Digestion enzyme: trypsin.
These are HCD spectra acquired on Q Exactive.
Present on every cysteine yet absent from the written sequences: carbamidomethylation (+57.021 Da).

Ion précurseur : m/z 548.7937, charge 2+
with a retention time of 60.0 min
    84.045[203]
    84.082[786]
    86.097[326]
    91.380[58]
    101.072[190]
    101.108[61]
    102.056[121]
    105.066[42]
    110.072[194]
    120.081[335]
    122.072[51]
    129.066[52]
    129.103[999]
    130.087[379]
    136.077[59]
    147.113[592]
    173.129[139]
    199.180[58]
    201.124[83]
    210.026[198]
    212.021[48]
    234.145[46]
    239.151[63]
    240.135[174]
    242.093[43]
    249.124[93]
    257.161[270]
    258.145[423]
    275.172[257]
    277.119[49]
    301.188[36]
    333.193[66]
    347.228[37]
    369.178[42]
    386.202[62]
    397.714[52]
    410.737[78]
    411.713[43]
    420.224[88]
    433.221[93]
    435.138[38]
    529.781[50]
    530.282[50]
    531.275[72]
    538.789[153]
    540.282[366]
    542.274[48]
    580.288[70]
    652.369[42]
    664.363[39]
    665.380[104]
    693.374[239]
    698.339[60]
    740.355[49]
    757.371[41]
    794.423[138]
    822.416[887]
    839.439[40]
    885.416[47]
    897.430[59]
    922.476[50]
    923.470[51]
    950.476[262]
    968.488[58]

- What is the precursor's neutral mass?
  Mass (neutral) 1095.573 Da, computed as (m/z − 1.00728) × 2.

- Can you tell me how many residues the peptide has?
  A total of 8 residues.

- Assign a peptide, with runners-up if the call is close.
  {"FERFLEQK": "very high"}

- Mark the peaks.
  y1-H2O (129.10), b6 (822.42), immonium K-NH3 (84.08), y1 (147.11), y2-NH3 (258.15), y1-NH3 (130.09), precursor-NH3++ (540.28), immonium F (120.08), immonium L/I (86.10), y2-H2O (257.16), b7 (950.48), y2 (275.17), b5 (693.37), immonium E-H2O (84.05), immonium Q (101.07), a6 (794.42), immonium E (102.06), a5 (665.38), a2 (249.12), b3 (433.22), y6++ (410.74), b4 (580.29), y3-H2O (386.20), immonium K (101.11), a7 (922.48), b2 (277.12), b6++ (411.71), y5 (664.36)

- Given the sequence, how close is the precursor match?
  Theoretical m/z = 548.7929, thus error = +1.4 ppm.

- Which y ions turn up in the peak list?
  y1, y2, y5 and y6.

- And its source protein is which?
  Receptor expression-enhancing protein 6 (Reep6, Q9JM62), residues 8 to 15.

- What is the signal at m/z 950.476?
  m/z 950.476 is labelled b7, which refers to the first 7 residues (FERFLEQ), charge 1+.